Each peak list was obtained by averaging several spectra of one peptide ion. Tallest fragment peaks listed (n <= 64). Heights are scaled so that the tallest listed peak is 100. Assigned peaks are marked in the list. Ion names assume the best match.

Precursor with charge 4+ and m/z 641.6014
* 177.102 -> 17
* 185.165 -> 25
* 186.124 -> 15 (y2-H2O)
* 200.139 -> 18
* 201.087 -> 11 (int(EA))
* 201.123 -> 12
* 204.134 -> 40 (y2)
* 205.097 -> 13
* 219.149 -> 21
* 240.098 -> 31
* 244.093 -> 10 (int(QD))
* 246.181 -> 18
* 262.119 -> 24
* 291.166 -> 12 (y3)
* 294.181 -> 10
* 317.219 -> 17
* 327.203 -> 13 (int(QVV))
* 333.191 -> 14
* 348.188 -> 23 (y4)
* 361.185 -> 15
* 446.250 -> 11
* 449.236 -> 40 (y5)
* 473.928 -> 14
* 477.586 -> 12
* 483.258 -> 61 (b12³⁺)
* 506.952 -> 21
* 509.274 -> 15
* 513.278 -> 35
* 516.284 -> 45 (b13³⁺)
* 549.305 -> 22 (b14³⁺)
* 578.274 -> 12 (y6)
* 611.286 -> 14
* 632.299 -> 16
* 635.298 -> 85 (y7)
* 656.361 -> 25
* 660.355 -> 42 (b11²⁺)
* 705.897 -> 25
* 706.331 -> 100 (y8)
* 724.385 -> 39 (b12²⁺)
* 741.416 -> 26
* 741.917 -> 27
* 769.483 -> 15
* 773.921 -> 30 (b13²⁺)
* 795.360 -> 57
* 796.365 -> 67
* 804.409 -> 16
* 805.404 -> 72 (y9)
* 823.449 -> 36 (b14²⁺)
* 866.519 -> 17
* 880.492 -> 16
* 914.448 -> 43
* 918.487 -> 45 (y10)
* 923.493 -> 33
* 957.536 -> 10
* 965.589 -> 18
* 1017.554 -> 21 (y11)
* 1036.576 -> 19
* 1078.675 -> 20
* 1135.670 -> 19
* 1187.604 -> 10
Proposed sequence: KQDILEAIRDHQVVIVAGETGSGK - 99%
Share of listed intensity explained: 48% | Cleavages seen: 12 of 23 | Protein match: ATP-dependent RNA helicase HrpA (hrpA, P43329) | Protein's organism: Escherichia coli | Residues the ladder does not order: K1-H11, G23-K24

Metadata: Origin (species): Escherichia coli. Dissociation method: HCD.